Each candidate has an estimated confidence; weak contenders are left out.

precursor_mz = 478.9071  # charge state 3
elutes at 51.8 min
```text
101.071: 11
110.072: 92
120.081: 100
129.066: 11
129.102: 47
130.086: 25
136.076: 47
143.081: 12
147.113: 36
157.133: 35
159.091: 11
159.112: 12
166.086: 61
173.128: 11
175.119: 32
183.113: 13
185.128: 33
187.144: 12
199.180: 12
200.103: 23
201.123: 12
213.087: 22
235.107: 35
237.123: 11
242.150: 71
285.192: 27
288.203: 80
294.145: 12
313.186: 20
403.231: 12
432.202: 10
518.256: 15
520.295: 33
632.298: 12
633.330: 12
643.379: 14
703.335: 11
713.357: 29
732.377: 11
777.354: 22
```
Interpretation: KFMIPDANDDIR [99%]
Precursor error: +1.5 ppm | Explained intensity: 28% | Backbone bonds with an ion: 7 of 11 | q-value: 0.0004 | Protein's organism: Drosophila melanogaster | Precursor neutral mass: 1433.699 Da
Peak annotations:
```text
101.071: 11 ?
110.072: 92 ?
120.081: 100 imm. F
129.066: 11 ?
129.102: 47 ?
130.086: 25 ?
136.076: 47 ?
143.081: 12 ?
147.113: 36 ?
157.133: 35 ?
159.091: 11 ?
159.112: 12 ?
166.086: 61 ?
173.128: 11 ?
175.119: 32 y1
183.113: 13 ?
185.128: 33 ?
187.144: 12 ?
199.180: 12 ?
200.103: 23 ?
201.123: 12 ?
213.087: 22 ?
235.107: 35 ?
237.123: 11 ?
242.150: 71 ?
285.192: 27 ?
288.203: 80 y2
294.145: 12 ?
313.186: 20 ?
403.231: 12 y3
432.202: 10 ?
518.256: 15 y4
520.295: 33 b4
632.298: 12 y5
633.330: 12 ?
643.379: 14 ?
703.335: 11 y6
713.357: 29 ?
732.377: 11 b6
777.354: 22 ?
```

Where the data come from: Sample organism: Drosophila melanogaster. Proteins were proteolysed with trypsin. Precursors were fragmented using HCD; instrument: Q Exactive.